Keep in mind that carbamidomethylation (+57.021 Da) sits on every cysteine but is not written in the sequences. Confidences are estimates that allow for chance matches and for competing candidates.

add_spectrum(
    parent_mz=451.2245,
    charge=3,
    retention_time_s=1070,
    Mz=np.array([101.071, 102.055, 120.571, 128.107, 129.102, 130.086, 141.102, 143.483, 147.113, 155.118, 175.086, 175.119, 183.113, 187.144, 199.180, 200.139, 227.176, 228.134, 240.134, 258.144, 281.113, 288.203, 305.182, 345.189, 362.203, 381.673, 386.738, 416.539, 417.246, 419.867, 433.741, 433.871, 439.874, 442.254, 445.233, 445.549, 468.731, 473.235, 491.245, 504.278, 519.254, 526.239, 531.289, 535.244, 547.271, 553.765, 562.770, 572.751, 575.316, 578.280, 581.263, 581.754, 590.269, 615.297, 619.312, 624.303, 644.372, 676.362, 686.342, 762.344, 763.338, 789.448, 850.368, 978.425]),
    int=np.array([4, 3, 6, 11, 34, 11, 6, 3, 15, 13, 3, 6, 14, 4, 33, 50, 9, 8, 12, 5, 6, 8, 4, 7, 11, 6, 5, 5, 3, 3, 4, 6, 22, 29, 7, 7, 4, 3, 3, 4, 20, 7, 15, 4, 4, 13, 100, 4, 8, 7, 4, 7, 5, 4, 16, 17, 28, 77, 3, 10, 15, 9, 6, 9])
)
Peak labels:
562.770,y9++
200.139,a2
129.102,y1-H2O
519.254,y8++
619.312,y10++
147.113,y1
553.765,y9-H2O++
130.086,y1-NH3
362.203,y3
762.344,y6-H2O
228.134,b2
345.189,STR internal
445.549,parent-NH3+++
578.280,y5
381.673,y6-H2O++
258.144,y2-NH3
101.071,immonium Q
468.731,y7++
102.055,immonium E
473.235,y4-H2O
491.245,y4
Suggested sequence: NLSTRW(ox)SESQK
ID confidence: medium
Not ruled out: none in contention
Measured neutral mass: 1350.652 Da

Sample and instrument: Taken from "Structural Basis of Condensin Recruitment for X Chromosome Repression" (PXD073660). The sample was prepared from Caenorhabditis elegans. Experimental condition: treatment: BS3 cross-linking; dose: 0.5 mM BS3; extract: in-gel trypsin digest of cross-linked bands. Protein digestion was performed with trypsin. Instrument used: Orbitrap Ascend.